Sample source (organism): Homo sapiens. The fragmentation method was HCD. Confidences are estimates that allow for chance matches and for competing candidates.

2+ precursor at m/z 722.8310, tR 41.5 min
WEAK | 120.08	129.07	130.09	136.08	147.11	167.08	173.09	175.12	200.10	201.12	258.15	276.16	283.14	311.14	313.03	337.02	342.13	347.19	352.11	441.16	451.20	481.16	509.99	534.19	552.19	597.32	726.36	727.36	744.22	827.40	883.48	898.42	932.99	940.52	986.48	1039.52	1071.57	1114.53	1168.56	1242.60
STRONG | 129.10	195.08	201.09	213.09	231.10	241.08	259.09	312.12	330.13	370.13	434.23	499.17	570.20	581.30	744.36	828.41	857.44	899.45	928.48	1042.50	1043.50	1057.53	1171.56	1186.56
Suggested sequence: EEEEAIYFSAEK
ID confidence: 99%
PTMs: none
Molecular formula: C64H93N13O25
Mass error: +4.8 ppm
Bond coverage: 10 of 11
Source protein: Stromal interaction molecule 2 (STIM2, Q9P246)
Residues: 575-586
Taxon: Homo sapiens
Precursor neutral mass: 1443.647 Da
Order not shown by the fragments: none
Matched peaks: {"y6": 744.36, "b2-H2O": 241.08, "y8": 928.48, "y7": 857.44, "b2": 259.09, "y5": 581.30, "y4": 434.23, "b4-H2O": 499.17, "y9": 1057.53, "b3-H2O": 370.13, "a2": 231.10, "b5-H2O": 570.20, "internal EA": 201.09, "internal EEA": 330.13, "y10": 1186.56, "y1-H2O": 129.10, "internal EEA-H2O": 312.12, "y3": 347.19, "internal EA-CO": 173.09, "y2": 276.16, "imm Y": 136.08, "imm F": 120.08, "y2-H2O": 258.15, "y1": 147.11, "y10-H2O": 1168.56, "y9-H2O": 1039.52, "y1-NH3": 130.09}